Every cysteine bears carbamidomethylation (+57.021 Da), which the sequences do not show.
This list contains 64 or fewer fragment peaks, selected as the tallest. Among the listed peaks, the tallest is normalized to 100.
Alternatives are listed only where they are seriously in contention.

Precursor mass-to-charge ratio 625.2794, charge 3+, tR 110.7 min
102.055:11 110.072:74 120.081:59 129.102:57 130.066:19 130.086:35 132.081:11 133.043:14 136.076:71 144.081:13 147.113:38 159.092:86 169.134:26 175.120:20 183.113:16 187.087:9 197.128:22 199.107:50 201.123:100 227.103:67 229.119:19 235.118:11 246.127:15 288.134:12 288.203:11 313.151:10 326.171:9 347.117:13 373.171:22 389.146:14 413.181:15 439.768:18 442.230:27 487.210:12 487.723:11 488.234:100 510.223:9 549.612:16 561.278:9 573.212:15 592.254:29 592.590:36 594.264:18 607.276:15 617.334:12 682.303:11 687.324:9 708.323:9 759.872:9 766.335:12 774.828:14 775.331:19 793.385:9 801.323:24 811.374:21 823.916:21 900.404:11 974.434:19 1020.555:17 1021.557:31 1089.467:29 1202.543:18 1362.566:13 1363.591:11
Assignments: 147.113 -> y1, 488.234 -> y4, 313.151 -> y5++, 811.374 -> y6, 974.434 -> y7, 487.723 -> y7++, 1089.467 -> y8, 1202.543 -> y9, 1362.566 -> y10, 774.828 -> y11++, 592.254 -> y13+++, 197.128 -> b2, 326.171 -> b3, 129.102 -> y1-H2O, 130.086 -> y1-NH3, 130.066 -> y2-NH3++, 373.171 -> y3-H2O, 187.087 -> y3-H2O++, 607.276 -> y5-H2O, 169.134 -> a2, 199.107 -> internal PE-CO, 201.123 -> internal LD-CO, 227.103 -> internal PE, 229.119 -> internal LD, 235.118 -> internal HP, 347.117 -> internal WC, 389.146 -> internal CLD, 413.181 -> internal PEW, 487.210 -> internal YWH, 573.212 -> internal PEWC, 801.323 -> internal PEWCLD, 102.055 -> Imm-E, 110.072 -> Imm-H, 133.043 -> Imm-C(cam), 136.076 -> Imm-Y, 159.092 -> Imm-W, 592.590 -> y13+++ isotope, 775.331 -> y11++ isotope
Likeliest peptide: VPEWCLDYWHPS(fo)EK (probable, 85%) / something else (outside chance, 15%)
Modifications: formylation on S12
Chemical formula: C87H116N20O25S
Monoisotopic mass: 1872.8141 Da
Precursor error: +1.2 ppm
Protein: NADH dehydrogenase [ubiquinone] 1 beta subcomplex subunit 9 (Ndufb9, Q9CQJ8)
Species: Mus musculus

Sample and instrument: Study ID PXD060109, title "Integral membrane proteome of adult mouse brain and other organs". Material from Mus musculus was analysed. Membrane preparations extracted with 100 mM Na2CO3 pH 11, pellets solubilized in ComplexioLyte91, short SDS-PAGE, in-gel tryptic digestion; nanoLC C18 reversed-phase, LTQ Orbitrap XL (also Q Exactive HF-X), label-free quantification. The sample: genotype: wild type; material: heart; extract: integral membrane fraction (carbonate-extracted); time: adult. The digest was prepared with trypsin.